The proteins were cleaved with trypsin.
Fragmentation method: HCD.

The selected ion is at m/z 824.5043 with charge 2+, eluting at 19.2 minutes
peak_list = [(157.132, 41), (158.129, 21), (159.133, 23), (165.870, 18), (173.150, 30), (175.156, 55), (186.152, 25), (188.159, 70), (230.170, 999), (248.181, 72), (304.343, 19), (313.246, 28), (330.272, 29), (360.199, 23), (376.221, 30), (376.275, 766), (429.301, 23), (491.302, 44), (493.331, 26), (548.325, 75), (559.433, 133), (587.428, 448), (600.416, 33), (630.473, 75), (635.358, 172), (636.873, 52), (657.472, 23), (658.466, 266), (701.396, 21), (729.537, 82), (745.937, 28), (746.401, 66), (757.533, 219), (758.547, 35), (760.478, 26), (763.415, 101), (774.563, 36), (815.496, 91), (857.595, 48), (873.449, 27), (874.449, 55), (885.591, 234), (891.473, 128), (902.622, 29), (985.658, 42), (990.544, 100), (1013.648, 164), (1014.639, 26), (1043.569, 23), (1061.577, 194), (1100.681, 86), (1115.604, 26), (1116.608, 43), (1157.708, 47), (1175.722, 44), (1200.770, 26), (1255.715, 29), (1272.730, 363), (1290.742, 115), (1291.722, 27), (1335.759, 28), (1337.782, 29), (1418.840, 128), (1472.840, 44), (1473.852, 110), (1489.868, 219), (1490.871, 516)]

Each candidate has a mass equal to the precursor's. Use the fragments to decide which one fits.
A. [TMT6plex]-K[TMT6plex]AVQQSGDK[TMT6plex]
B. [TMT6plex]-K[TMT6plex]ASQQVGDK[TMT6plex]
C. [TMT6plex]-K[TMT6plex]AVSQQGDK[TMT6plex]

Option A: [TMT6plex]-K[TMT6plex]AVQQSGDK[TMT6plex].

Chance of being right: 99%
Labelled peaks: y1 = 376.275, y2 = 491.302, y3 = 548.325, y4 = 635.358, y5 = 763.415, y6 = 891.473, y7 = 990.544, y8 = 1061.577, b1 = 587.428, b2 = 658.466, b3 = 757.533, b4 = 885.591, b5 = 1013.648, b6 = 1100.681, b7 = 1157.708, b8 = 1272.730, b8++ = 636.873, y6-NH3 = 874.449, y8-H2O = 1043.569, b8-NH3 = 1255.715, a1 = 559.433, a2 = 630.473, a3 = 729.537, a4 = 857.595, a5 = 985.658, precursor-H2O++ = 815.496, whole tag = 230.170